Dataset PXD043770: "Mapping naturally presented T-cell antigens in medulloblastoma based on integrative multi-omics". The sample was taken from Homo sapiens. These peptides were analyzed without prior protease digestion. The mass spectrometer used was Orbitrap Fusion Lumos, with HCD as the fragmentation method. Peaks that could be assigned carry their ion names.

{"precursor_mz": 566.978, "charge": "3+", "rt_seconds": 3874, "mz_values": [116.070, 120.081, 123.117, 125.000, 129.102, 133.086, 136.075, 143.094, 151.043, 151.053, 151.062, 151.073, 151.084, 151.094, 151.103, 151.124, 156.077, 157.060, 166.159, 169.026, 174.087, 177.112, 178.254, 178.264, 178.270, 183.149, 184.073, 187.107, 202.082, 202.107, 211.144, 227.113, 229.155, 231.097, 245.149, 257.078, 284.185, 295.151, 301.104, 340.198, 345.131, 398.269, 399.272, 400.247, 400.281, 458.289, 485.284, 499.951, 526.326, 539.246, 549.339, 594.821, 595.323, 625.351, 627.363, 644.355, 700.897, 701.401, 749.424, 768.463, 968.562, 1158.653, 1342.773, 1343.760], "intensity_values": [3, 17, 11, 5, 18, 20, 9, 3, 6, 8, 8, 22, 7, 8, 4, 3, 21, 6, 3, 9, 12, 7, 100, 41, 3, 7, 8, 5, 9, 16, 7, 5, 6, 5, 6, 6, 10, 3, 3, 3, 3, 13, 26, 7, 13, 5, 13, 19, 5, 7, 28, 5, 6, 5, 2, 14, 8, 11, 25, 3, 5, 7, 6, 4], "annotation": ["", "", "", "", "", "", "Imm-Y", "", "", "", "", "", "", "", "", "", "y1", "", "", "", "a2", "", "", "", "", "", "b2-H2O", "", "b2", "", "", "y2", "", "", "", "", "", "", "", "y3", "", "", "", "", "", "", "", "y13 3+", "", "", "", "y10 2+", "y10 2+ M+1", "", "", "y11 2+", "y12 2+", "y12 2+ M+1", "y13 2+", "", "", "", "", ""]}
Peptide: NSPLVSRLTLYDIAH, very strong
Modified residues: none | Formula: C76H123N21O23 | Calculated mass: 1697.9101 Da | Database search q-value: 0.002 | Observed mass: 1697.912 Da | Order not shown by the fragments: N1-S2, S6-D12